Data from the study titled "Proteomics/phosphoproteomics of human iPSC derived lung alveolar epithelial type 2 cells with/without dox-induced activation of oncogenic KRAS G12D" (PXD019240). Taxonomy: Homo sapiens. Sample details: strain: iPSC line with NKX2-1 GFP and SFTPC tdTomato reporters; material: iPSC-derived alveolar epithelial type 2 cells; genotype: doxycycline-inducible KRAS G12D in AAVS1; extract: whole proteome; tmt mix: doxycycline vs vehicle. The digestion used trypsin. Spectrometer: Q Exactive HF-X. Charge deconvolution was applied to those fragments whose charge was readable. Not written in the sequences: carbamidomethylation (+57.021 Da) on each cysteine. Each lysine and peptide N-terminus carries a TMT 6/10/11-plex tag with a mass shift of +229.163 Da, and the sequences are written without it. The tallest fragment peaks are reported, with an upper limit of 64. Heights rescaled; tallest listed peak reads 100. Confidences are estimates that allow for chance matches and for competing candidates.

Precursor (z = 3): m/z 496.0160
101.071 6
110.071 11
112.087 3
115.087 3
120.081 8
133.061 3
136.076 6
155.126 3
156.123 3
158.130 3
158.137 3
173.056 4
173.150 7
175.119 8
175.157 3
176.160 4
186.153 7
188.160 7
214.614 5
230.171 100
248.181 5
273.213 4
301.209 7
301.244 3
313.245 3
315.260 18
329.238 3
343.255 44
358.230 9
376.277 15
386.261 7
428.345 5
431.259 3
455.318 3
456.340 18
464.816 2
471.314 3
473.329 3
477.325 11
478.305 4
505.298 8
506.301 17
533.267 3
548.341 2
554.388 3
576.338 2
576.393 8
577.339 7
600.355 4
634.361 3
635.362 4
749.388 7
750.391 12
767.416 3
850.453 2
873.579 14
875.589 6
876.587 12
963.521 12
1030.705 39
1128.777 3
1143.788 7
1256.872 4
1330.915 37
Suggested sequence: LIPKVTK, strong, 95%
Modifications: only the fixed ones
Calculated monoisotopic mass: 1485.0263 Da
Mass error: -0.1 ppm
Bonds covered: 5 of 6
Taxon: Homo sapiens
Stretches of unproven order: P3-K4
Assignments:
- 230.171: tag ion
- 315.260: a1
- 343.255: b1
- 376.277: y1
- 428.345: a2
- 456.340: b2
- 477.325: y2
- 554.388: int(PKV)
- 576.393: y3
- 1030.705: y5
- 1143.788: y6